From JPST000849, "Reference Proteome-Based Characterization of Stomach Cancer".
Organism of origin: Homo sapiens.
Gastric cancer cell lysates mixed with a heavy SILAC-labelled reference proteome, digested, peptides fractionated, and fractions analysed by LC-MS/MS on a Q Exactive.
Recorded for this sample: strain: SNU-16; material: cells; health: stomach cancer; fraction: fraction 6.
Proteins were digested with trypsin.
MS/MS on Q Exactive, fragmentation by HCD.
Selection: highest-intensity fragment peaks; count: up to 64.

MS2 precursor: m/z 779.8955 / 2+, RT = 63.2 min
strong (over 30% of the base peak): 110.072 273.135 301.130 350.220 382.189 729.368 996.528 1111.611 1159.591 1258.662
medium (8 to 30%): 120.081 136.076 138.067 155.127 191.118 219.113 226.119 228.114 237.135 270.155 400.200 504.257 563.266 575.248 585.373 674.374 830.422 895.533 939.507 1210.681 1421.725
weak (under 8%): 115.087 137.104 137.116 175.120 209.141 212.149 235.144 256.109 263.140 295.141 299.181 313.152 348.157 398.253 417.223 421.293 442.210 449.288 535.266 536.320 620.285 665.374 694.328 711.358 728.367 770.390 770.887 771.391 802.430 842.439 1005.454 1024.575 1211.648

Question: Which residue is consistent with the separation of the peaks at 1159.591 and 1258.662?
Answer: That is a gap of 99.071, so it matches valine (V) (residue mass 99.068).

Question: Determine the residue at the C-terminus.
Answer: Lysine (K).

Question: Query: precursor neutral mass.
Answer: 1557.776 Da, i.e. (m/z − 1.00728) × 2.

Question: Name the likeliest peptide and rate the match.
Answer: HYVYGPLPQSFDK(+8) (0.99)

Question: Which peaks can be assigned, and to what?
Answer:
mz,ion
110.072,imm H
120.081,imm F
136.076,imm Y
137.116,y1-18
155.127,y1
226.119,internal PQ
235.144,internal YV-28
263.140,internal YV
270.155,y2
273.135,a2
295.141,internal PQS-18
301.130,b2
313.152,internal PQS
382.189,b3-18
400.200,b3
417.223,y3
504.257,y4
535.266,a4
563.266,b4
575.248,internal PQSFD
620.285,b5
694.328,b12-17^2
729.368,y6
770.887,precursor-18^2
771.391,precursor-18^2 isotope
802.430,a7
830.422,b7
939.507,y8
996.528,y9
1159.591,y10
1258.662,y11
1421.725,y12

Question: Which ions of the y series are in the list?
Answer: y1, y2, y3, y4, y6, y8, y9, y10, y11 and y12.

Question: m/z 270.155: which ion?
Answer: The peak at m/z 270.155 comes from y2, that is, the last 2 residues (DK), charge 1+.

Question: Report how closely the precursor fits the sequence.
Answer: Expected m/z 779.8926; deviation +3.7 ppm.